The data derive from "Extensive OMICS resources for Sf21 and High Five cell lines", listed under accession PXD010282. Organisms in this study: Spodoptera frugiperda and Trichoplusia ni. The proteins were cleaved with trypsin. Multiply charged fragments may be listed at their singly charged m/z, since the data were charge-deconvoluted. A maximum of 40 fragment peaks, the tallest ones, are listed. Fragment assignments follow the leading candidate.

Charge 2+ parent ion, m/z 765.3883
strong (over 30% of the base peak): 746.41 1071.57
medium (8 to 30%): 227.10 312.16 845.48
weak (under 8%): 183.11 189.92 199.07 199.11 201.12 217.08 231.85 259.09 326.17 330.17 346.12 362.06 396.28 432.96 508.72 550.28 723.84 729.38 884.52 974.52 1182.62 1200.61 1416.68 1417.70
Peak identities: {"550.28": "y(4)", "746.41": "y(6) +PV", "845.48": "y(7) +V", "974.52": "y(8) +E", "1071.57": "y(9) +P", "1200.61": "y(10) +E", "1416.68": "y(12) +SE", "201.12": "b(2) +LS", "330.17": "b(3) +E", "729.38": "y(6)-NH3", "183.11": "b(2)-H2O", "312.16": "b(3)-H2O", "199.07": "internal-SE-H2O", "199.11": "internal-EP-CO", "217.08": "internal-SE", "227.10": "internal-EP", "259.09": "internal-EE", "326.17": "internal-PEV", "346.12": "internal-SEE"}
Plausible peptides:
  LSEEPEVPVLMMR - near certain, 99%
Molecular formula: C66H112N16O21S2
Calculated monoisotopic mass: 1528.7629 Da
Bonds covered: 8 of 12
Measured neutral mass: 1528.762 Da